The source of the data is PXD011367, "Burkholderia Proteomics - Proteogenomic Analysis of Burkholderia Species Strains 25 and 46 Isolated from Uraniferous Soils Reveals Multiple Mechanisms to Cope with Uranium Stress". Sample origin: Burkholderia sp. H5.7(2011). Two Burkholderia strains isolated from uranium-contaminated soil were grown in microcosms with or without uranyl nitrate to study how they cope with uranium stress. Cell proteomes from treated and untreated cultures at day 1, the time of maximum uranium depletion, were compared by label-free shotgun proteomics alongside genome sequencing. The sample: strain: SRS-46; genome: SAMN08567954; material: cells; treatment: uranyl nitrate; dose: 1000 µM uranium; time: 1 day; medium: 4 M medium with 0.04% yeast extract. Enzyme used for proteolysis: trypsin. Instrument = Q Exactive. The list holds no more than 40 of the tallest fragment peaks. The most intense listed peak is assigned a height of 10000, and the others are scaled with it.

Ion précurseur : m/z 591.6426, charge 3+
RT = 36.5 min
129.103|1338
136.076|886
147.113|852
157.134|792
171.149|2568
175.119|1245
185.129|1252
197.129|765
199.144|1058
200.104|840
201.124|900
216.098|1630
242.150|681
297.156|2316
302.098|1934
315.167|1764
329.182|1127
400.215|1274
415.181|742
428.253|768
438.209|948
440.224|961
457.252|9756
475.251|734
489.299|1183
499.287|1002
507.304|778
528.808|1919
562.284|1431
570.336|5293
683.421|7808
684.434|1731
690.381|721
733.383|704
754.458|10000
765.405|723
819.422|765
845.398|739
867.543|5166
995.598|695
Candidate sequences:
* (+43.01)-VVDDAIAQVEKSGEAAK [speculative]
* VVDDAIAQVEK(+43.01)SGEAAK [speculative]
Too few site-determining ions to place the modification firmly.
Annotated peaks under the best match: y6 = 562.284; y1-18 = 129.103; a3 = 329.182; y2-17 = 201.124; y1 = 147.113; y8 = 819.422; y5 = 475.251; y7 = 690.381; b2 = 242.150